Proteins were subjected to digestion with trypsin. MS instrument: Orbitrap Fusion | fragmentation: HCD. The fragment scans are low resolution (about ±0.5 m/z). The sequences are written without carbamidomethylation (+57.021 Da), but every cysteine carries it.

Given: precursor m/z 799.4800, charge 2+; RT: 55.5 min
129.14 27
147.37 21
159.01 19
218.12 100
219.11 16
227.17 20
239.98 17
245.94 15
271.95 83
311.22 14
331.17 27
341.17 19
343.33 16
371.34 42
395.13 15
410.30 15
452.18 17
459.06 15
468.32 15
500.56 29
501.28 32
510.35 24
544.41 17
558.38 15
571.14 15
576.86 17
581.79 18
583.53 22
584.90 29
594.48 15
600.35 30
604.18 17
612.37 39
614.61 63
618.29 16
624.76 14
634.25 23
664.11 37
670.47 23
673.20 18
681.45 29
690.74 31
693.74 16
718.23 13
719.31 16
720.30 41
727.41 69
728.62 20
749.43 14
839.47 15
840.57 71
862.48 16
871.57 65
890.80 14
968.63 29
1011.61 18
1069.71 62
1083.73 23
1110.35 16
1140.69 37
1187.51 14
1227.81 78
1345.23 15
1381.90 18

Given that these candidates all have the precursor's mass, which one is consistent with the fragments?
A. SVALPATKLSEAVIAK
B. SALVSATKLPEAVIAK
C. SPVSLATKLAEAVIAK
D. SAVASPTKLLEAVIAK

Option B. Match counts for b and y ions: 13 for A, 21 for B, 11 for C and 13 for D.

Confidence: 99%
Annotation: 218.12 = y2+; 1227.81 = y12+; 840.57 = y8+; 727.41 = y7+; 871.57 = b9+; 614.61 = y12++; 1069.71 = y10+; 371.34 = b4+; 720.30 = y14++; 612.37 = b7-H2O+; 1140.69 = y11+; 664.11 = y13++; 501.28 = y5+; 968.63 = y9+ or b10+; 584.90 = b12++; 331.17 = y3+; 129.14 = y1-H2O+; 159.01 = b2+; 343.33 = a4+; 571.14 = y11++